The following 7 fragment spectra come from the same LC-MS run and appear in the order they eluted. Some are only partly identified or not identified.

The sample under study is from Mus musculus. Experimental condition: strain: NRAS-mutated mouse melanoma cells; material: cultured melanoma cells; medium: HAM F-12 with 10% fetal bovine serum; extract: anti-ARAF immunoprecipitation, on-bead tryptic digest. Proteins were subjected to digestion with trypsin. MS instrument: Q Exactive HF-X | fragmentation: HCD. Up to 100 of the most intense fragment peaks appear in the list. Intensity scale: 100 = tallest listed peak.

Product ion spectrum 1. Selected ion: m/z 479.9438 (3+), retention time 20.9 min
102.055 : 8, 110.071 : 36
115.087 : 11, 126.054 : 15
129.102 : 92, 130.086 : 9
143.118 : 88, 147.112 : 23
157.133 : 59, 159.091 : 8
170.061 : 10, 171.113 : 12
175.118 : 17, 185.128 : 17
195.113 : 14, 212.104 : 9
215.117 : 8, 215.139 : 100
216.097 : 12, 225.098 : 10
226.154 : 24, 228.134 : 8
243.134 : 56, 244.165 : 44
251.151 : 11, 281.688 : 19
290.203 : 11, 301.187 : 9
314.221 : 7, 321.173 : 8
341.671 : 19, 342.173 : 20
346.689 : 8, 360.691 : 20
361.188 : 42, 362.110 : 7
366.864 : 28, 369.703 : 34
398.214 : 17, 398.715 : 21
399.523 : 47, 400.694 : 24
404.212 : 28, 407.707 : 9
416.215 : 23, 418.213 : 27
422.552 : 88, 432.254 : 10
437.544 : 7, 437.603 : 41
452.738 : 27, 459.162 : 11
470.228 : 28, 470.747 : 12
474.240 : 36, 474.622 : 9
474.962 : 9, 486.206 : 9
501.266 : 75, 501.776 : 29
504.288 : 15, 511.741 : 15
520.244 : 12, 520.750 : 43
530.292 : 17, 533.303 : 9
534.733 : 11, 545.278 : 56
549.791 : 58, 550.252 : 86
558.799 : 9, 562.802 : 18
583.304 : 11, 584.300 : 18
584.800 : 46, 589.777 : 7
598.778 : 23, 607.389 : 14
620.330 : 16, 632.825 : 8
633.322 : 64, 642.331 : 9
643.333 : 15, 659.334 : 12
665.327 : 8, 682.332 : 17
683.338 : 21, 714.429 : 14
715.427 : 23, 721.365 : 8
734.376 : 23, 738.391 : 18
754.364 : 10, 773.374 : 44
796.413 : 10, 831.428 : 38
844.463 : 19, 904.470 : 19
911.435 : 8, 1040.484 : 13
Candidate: KGKPPVPNSTVSAR
Certainty: fairly high, 90%
Runners-up: none found
Modified residues: none | Chemical formula: C62H108N20O19 | Explained intensity: 8% | Bonds covered: 7 of 13 | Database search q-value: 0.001 | From protein: Treacle protein (Tcof1, O08784) | Order not fixed by the main ion series: K1-K3, P4-V6, V11-A13
Fragment annotation:
175.118 → y1
314.221 → b3
407.707 → y8-NH3^2
416.215 → y8^2
432.254 → y4
533.303 → y5
562.802 → y11^2
607.389 → b6
620.330 → y6
734.376 → y7
831.428 → y8

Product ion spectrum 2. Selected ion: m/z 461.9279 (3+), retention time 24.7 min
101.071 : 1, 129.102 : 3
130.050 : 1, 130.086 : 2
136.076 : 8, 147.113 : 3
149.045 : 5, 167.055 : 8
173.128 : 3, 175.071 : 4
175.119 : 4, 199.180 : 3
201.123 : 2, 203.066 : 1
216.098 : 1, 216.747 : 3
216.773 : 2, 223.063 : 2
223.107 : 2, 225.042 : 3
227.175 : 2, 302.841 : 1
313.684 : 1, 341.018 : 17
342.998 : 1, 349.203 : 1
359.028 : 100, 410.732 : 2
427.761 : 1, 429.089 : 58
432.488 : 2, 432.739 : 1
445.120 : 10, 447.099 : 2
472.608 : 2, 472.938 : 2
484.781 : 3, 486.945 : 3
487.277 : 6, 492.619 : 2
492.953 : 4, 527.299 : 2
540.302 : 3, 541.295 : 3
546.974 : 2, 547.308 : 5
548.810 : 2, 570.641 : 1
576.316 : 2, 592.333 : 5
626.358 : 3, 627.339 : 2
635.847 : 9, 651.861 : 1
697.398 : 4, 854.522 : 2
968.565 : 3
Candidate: LSSQNGQLRGPVK
Certainty: fairly high, 90%
Runners-up: none found
Modified residues: none | Chemical formula: C58H102N20O19 | Explained intensity: 13% | Bonds covered: 6 of 12 | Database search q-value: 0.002 | From protein: Probable ATP-dependent RNA helicase DDX6 (Ddx6, P54823) | Order not fixed by the main ion series: G6-V12
Fragment annotation:
101.071 → immonium Q
129.102 → y1-H2O
130.086 → y1-NH3
147.113 → y1
173.128 → a2
201.123 → b2
427.761 → y8^2
484.781 → y9^2
540.302 → y10-NH3^2
548.810 → y10^2
592.333 → y11^2
627.339 → y12-NH3^2
635.847 → y12^2
854.522 → y8
968.565 → y9

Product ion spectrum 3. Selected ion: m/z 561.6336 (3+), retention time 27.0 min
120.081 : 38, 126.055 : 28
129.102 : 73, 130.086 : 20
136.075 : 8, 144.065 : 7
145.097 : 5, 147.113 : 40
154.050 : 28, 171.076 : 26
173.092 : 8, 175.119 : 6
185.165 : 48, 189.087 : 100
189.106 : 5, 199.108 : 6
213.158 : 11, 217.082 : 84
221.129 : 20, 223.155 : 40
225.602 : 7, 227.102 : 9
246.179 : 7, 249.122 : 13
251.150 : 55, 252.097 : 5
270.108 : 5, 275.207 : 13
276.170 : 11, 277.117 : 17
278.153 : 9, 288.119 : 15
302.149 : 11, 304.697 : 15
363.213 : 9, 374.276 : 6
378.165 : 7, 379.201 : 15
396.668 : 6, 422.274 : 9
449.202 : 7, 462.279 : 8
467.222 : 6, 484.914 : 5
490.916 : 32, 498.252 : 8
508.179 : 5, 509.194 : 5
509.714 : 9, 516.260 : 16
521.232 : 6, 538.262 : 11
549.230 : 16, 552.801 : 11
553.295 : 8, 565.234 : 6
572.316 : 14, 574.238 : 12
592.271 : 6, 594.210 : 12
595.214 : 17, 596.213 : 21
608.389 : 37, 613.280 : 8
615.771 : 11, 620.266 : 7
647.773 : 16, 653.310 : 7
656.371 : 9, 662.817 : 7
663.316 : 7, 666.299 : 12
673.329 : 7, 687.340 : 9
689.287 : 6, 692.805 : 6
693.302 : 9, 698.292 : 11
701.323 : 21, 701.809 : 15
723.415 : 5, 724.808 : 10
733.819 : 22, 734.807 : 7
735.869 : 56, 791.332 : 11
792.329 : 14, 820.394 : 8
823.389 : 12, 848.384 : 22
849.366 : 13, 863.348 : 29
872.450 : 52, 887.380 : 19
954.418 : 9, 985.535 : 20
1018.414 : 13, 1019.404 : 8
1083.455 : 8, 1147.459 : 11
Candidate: VIPENGPAAQ(-17.03)DPHKVK
Certainty: very low, 20%
Runners-up: VIPEN(-17.03)GPAAQDPHKVK (very low, 15%)
The site of the modification is ambiguous.
Fragment annotation for the first candidate:
129.102 → y1-H2O
130.086 → y1-NH3
147.113 → y1
185.165 → a2
213.158 → b2
246.179 → y2
304.697 → y5^2
374.276 → y3
490.916 → y14^3
553.295 → b5
608.389 → y5
687.340 → y13^2
723.415 → y6
735.869 → y14^2

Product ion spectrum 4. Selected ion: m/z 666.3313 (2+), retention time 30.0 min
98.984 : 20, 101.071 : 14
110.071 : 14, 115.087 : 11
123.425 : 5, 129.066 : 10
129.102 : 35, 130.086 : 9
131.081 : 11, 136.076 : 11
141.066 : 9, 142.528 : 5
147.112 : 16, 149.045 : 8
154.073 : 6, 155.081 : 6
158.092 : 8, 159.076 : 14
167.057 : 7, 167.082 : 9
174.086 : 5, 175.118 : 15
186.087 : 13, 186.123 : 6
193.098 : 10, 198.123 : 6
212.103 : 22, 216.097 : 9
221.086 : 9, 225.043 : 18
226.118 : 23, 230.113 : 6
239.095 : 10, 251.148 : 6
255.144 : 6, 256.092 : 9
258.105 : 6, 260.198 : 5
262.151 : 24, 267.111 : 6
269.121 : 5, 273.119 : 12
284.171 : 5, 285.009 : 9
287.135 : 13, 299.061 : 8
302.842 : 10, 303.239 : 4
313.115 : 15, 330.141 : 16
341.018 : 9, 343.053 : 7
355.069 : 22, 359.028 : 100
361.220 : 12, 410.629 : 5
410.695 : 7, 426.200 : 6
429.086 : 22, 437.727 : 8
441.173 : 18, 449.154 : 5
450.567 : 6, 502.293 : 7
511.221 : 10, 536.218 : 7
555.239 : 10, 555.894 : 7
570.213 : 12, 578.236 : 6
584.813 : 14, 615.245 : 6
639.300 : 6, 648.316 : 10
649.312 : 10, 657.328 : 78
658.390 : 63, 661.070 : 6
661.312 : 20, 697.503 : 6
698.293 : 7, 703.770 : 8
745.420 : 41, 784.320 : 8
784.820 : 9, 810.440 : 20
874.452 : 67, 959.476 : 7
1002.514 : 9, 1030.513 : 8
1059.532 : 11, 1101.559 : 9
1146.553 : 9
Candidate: QGSGQESPSLVSR
Certainty: medium, 75%
Runners-up: none found
Fragment annotation:
101.071 → a1
158.092 → a2
175.118 → y1
186.087 → b2
256.092 → b3-NH3
262.151 → y2
273.119 → b3
313.115 → b4-NH3
330.141 → b4
361.220 → y3
437.727 → y8^2
441.173 → b5-NH3
570.213 → b6-NH3
657.328 → p-H2O^2
658.390 → y6
745.420 → y7
874.452 → y8
1002.514 → y9
1059.532 → y10
1146.553 → y11

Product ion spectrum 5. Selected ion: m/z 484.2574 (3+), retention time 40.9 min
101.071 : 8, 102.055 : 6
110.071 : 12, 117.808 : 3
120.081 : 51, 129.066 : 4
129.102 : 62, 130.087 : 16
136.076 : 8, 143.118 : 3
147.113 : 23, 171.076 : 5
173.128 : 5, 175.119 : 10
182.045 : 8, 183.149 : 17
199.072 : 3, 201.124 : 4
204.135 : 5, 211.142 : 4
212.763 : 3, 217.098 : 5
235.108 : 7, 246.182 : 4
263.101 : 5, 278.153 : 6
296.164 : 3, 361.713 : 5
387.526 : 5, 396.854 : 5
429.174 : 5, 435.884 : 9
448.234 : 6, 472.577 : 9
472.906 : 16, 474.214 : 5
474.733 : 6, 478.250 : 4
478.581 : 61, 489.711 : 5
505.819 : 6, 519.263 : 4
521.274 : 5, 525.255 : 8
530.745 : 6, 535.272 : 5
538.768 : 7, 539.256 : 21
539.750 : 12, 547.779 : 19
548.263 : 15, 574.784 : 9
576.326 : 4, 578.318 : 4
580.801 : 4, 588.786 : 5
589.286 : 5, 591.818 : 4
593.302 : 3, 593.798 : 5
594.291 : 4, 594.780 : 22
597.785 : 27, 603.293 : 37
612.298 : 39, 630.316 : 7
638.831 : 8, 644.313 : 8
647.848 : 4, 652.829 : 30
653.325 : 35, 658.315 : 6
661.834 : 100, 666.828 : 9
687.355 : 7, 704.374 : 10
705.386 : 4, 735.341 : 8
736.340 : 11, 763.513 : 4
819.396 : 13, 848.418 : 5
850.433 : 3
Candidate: KVEAQLQELQVK and a calcium ion in place of two protons (+37.947 Da), position not fixed by the fragments
Certainty: medium, 80%
Runners-up: none found
Fragment annotation:
101.071 → immonium Q
102.055 → immonium E
129.102 → y1-H2O
130.087 → y1-NH3
147.113 → y1
211.142 → b2-NH3
246.182 → y2
448.234 → y7^2
474.214 → b8-NH3^2
478.250 → p-H2O^3
478.581 → p-NH3^3
530.745 → b9-NH3^2
538.768 → y9-H2O^2
539.256 → b9^2
547.779 → y9^2
594.291 → b10-H2O^2
594.780 → b10-NH3^2
603.293 → b10^2
612.298 → y10^2
644.313 → b11-NH3^2
652.829 → b11^2
653.325 → y11-NH3^2
661.834 → y11^2

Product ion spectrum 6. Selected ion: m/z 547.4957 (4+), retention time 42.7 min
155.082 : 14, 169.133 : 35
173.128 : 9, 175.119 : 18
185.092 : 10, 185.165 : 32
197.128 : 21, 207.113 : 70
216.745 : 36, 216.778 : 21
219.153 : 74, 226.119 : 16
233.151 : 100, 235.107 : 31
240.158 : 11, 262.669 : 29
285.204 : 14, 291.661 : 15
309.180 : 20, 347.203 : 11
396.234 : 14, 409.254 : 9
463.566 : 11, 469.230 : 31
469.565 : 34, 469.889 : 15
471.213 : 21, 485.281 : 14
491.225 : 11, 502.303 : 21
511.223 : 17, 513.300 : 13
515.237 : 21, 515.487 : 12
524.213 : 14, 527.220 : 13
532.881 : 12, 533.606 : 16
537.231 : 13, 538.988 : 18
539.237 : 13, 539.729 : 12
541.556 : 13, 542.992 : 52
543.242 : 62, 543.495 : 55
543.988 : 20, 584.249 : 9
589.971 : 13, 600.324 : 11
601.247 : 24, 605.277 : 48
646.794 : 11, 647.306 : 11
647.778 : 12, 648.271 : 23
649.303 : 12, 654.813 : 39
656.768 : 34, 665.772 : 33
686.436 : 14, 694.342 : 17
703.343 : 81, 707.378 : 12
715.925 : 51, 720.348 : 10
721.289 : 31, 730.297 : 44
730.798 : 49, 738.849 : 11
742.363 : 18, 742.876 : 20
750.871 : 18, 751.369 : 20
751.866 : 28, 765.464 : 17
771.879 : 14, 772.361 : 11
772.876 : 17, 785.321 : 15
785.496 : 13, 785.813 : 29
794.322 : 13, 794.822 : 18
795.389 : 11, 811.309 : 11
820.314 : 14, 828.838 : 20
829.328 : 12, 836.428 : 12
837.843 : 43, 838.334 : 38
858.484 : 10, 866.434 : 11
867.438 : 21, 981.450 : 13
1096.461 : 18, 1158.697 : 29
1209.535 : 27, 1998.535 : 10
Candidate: none found

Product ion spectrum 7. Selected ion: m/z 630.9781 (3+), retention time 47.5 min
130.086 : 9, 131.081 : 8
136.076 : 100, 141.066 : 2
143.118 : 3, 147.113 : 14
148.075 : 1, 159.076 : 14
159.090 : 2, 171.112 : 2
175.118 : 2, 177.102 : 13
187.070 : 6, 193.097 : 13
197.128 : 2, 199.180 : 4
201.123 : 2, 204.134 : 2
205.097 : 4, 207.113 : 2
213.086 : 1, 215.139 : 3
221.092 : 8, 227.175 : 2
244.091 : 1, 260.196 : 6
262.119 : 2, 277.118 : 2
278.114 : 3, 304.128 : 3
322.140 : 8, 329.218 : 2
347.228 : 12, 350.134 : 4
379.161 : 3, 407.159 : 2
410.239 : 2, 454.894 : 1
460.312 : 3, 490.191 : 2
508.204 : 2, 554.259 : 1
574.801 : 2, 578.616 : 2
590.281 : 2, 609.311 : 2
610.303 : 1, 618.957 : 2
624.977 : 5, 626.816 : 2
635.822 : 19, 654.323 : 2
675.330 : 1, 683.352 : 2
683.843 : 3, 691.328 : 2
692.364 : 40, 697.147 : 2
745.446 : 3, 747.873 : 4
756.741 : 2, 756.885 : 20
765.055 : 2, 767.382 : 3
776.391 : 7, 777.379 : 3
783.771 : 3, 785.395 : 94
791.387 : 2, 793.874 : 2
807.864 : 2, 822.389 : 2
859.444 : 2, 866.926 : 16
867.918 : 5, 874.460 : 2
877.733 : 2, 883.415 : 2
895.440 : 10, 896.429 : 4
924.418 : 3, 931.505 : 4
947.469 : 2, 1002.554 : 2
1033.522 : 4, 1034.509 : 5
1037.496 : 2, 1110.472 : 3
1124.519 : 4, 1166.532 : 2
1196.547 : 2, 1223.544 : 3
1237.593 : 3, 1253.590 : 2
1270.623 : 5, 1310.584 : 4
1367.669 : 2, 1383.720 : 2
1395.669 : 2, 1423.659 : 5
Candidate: TGYGEIN(-17.03)GNAGEREISLK
Certainty: very low, 35%
Runners-up: TGYGEINGN(-17.03)AGEREISLK (very low, 35%)
The site of the modification is ambiguous.
Fragment annotation for the first candidate:
130.086 → y1-NH3
131.081 → a2
136.076 → immonium Y
141.066 → b2-H2O
147.113 → y1
159.076 → b2
187.070 → internal GE
193.097 → internal GY-CO
201.123 → internal IS
221.092 → internal GY
260.196 → y2
278.114 → internal GYG
304.128 → b3-H2O
322.140 → b3
329.218 → y3-H2O
347.228 → y3
350.134 → internal YGE
379.161 → b4
460.312 → y4
490.191 → b5-H2O
508.204 → b5
624.977 → p-H2O^3
626.816 → y12-H2O^2
635.822 → y12^2
683.352 → y13-H2O^2
692.364 → y13^2
747.873 → y14-H2O^2
756.885 → y14^2
776.391 → y15-H2O^2
785.395 → y15^2
866.926 → y16^2
895.440 → y17^2
1002.554 → y9
1383.720 → y13